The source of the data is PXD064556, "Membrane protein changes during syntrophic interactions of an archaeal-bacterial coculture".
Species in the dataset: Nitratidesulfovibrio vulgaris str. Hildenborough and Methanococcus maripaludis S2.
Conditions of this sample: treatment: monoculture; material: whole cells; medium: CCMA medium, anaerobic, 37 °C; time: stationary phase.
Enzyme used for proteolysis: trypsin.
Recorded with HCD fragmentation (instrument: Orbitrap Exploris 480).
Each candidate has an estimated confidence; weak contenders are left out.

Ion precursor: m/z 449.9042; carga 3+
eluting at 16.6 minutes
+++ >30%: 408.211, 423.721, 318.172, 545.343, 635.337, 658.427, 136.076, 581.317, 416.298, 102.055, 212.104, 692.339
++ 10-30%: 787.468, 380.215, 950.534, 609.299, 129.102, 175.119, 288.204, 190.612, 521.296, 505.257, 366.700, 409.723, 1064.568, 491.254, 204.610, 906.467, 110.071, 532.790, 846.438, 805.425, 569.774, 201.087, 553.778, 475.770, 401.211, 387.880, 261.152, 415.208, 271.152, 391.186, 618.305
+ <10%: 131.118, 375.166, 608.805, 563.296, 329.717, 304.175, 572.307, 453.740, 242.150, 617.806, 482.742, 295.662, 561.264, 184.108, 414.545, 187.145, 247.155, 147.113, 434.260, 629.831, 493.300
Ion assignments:
y1: 147.113
y3: 434.260
y4: 563.296
y5: 692.339
y6: 805.425
y7: 906.467
y7++: 453.740
y9++: 553.778
y10++: 617.806
b2: 242.150
y1-H2O: 129.102
y10-H2O++: 608.805
y10-NH3++: 609.299
E immonium: 102.055
y10++ isotope: 618.305
Candidates, best first: {"IQAETIEEMRK": "fairly high"}
Modifications: none
Calculated mass: 1346.6864 Da
Mass error: +3.2 ppm
Share of listed intensity explained: 18%
Cleavages seen: 8 of 10
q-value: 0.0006
Protein: Leucine--tRNA ligase (leuS, Q6LZD2)
Residues: 583-593
Observed mass: 1346.691 Da
Residues whose order the peaks leave open: A3-E4, M9-R10
Apparently also in the isolation window: RNHLNPNYELEKLR/4 at m/z 449.75, with y1 175.119, b2 271.152, y2 288.204, b3 408.211, y3 416.298, b4 521.296, y4 545.343, b5 635.337, y5 658.427, y6 787.468, b7 846.438, y7 950.534, y8 1064.568